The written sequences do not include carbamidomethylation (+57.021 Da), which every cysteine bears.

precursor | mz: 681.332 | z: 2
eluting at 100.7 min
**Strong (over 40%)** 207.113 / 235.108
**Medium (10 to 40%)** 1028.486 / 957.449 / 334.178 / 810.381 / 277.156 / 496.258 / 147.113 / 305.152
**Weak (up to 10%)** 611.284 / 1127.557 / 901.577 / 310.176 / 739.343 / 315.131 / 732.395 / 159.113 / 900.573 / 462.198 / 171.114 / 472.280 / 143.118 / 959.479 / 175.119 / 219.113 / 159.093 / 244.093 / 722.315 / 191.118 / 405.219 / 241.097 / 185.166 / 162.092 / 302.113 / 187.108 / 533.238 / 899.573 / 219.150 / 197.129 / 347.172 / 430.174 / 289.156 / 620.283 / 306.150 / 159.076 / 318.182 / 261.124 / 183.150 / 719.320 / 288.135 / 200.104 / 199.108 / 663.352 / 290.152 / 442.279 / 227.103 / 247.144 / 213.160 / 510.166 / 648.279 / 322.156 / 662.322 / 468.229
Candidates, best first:
1) SFVAFAQDWYK	high
Mods: none | Elemental formula: C67H88N14O17 | Theoretical neutral mass: 1360.6452 Da | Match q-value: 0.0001 | Organism: Bombyx mori
Ions assigned: 143.118 -> int. VA-CO, 147.113 -> y1+, 159.093 -> Imm-W, 171.114 -> int. VA, 191.118 -> int. AF-CO, 200.104 -> int. AQ, 207.113 -> a2+, 219.113 -> int. AF, 219.150 -> int. FV-CO, 235.108 -> b2+, 244.093 -> int. QD, 247.144 -> int. FV, 290.152 -> int. AFA, 302.113 -> int. DW, 310.176 -> y2+, 315.131 -> int. AQD, 318.182 -> int. FVA, 334.178 -> b3+, 347.172 -> int. FAQ, 405.219 -> b4+, 430.174 -> int. QDW, 462.198 -> int. FAQD, 496.258 -> y3+, 611.284 -> y4+, 722.315 -> y5-NH3+, 739.343 -> y5+, 810.381 -> y6+, 957.449 -> y7+, 1028.486 -> y8+, 1127.557 -> y9+

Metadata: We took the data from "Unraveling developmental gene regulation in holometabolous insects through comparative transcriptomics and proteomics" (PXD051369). Taxon: Bombyx mori. Sample conditions: material: whole animal; time: pupa, day 3 post-pupation; stage: pupa. Digestion was done with trypsin. Instrument: Orbitrap Exploris 480; fragmentation: HCD.